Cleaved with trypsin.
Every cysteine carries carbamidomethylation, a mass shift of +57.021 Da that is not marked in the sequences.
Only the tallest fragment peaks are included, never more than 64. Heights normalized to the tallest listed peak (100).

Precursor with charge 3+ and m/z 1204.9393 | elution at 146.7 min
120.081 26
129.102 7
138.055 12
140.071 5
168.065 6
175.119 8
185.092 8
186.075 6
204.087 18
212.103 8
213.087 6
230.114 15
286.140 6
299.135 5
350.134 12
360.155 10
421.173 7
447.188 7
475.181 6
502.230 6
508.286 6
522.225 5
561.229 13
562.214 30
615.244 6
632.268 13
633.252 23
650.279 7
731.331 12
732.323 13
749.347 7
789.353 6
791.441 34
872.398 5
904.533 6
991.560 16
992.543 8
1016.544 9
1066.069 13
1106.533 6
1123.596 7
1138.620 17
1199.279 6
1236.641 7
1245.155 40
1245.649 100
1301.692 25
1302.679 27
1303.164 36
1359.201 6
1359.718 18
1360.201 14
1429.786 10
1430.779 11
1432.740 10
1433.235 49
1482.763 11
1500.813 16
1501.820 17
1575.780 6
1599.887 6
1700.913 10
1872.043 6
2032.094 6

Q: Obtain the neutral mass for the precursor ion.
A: Multiplying (m/z − 1.00728) by 3 gives a neutral mass of 3611.796 Da.

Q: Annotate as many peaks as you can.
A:
| m/z | ion |
|---|---|
| 1245.649 | y22++ iso1 |
| 1245.155 | y22++ |
| 791.441 | y7 |
| 562.214 | b5-NH3 |
| 1302.679 | y23++ |
| 120.081 | imm(F) |
| 1301.692 | y11 |
| 633.252 | b6-NH3 |
| 1501.820 | y13 iso1 |
| 1138.620 | y10 |
| 991.560 | y9 |
| 1500.813 | y13 |
| 230.114 | b2 |
| 561.229 | b5-H2O |
| 732.323 | b7-NH3 |
| 632.268 | b6-H2O |
| 731.331 | b7-H2O |
| 350.134 | SFD internal |
| 1430.779 | y12 iso1 |
| 1429.786 | y12 |
| 1432.740 | y25++ |
| 360.155 | DPF internal |
| 212.103 | b2-H2O |
| 175.119 | y1 |
| 185.092 | PS internal |
| 447.188 | b4-NH3 |
| 421.173 | SFDA internal |
| 749.347 | b7 |
| 650.279 | b6 |
| 1236.641 | y22-NH3++ |
| 213.087 | b2-NH3 |
| 1599.887 | y14 |
| 508.286 | y4 |
| 1359.201 | y24++ |
| 286.140 | DAV internal |
| 1199.279 | parent-NH3+++ |
| 475.181 | DPFD internal |
| 904.533 | y8 |
| 299.135 | b3-H2O |

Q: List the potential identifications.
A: {"QTSFDAVFLDPFDVCGLTVAKYFSLPSVVFSR": "almost certain"}

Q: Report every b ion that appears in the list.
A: b2, b6 and b7.

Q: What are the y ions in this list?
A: y1, y4, y7, y8, y9, y10, y11, y12, y13, y14, y22, y23, y24 and y25.

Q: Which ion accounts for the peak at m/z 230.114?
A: m/z 230.114 is b2: the first 2 residues (QT), charge 1+.